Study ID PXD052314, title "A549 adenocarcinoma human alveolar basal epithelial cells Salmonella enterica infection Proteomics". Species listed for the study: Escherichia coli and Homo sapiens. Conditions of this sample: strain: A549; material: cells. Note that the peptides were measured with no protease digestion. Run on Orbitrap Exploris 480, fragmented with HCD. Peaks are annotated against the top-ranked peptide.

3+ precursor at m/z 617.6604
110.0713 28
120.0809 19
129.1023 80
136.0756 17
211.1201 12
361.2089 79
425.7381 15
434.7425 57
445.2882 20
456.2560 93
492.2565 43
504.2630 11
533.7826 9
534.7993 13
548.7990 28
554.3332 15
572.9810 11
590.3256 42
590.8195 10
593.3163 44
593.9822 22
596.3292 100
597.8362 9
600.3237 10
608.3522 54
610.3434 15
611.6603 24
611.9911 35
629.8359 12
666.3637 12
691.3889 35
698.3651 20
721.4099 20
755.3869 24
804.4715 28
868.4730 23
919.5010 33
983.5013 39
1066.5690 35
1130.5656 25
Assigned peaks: 445.2882 (y4+); 608.3522 (y5+ +Y); 755.3869 (y6+ +M[+15.9949]); 1130.5656 (y9+ +FDL); 629.8359 (y10++ +K); 698.3651 (y11++ +H); 593.9822 (y14+++ +RLD); 456.2560 (b4+); 593.3163 (b5+ +H); 721.4099 (b6+ +K); 361.2089 (b6++); 868.4730 (b7+ +F); 434.7425 (b7++); 983.5013 (b8+ +D); 492.2565 (b8++); 548.7990 (b9++ +L); 691.3889 (y6-CH4SO+); 804.4715 (y7-CH4SO+); 919.5010 (y8-CH4SO+); 1066.5690 (y9-CH4SO+); 597.8362 (y10-CH4SO++); 666.3637 (y11-CH4SO++); 211.1201 (b2-NH3+); 425.7381 (b7-H2O++); 596.3292 (parent-CH4SO+++); 611.6603 (parent-H2O+++); 611.9911 (parent-NH3+++); 110.0713 (imm(H)); 120.0809 (imm(F)); 136.0756 (imm(Y))
Peptide matches:
* ARLDHKFDLM[+15.9949]YAKRA (very high, 99%)
Modified residues: oxidation on M10
Monoisotopic mass: 1849.9621 Da
Error: -1.5 ppm
Share of listed intensity explained: 82%
Bonds covered: 9 of 14
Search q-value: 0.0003